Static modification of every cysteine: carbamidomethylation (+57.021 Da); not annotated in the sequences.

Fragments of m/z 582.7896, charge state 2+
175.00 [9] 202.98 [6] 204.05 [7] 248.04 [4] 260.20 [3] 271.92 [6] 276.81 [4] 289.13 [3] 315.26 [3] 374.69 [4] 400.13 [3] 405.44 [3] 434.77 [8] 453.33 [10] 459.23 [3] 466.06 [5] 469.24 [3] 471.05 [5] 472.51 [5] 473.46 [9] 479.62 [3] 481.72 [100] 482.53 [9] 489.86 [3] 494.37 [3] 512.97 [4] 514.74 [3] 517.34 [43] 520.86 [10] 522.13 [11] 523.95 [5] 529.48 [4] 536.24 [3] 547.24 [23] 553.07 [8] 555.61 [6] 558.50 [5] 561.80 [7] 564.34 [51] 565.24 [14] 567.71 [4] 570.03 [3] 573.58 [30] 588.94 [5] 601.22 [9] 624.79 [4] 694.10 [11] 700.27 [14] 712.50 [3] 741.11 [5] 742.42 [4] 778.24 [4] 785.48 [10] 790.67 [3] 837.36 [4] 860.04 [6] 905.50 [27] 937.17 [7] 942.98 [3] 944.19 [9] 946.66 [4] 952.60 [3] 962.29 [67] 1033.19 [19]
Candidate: MAGPNFELTGK 0.99
Mods: none
Elemental formula: C51H81N13O16S
Calculated monoisotopic mass: 1163.5645 Da
Precursor mass error: +0.1 ppm
Cleavages seen: 6 of 10
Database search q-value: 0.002
Protein match: 1-(5-phosphoribosyl)-5-[(5-phosphoribosylamino)methylideneamino] imidazole-4-carboxamide isomerase (hisA, A0A2T5IDA0)
Location: 176-186
Measured neutral mass: 1163.565 Da
Fragment matches: y2 (204.05); y5 (547.24); y6 (694.10); y8 (905.50); y8^2 (453.33); y9 (962.29); y9^2 (481.72); y10 (1033.19); y10^2 (517.34); b2 (202.98); b5 (471.05); y4-18 (400.13); b6-17 (601.22); a2 (175.00); b9-17 or y9-18 (944.19); precursor-18^2 (573.58)

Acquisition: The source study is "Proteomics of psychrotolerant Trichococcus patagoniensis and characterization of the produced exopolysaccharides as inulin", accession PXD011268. The sample was obtained from Trichococcus patagoniensis. The sample: strain: DSM 18806T; material: cells; treatment: growth at 30 °C; extract: French press lysate, in-gel tryptic digest; fraction: gel slice d. Proteins were cut into peptides with trypsin. Fragmentation by CID; spectra measured on LTQ Orbitrap. MS2 resolution: low (0.5 m/z tolerance).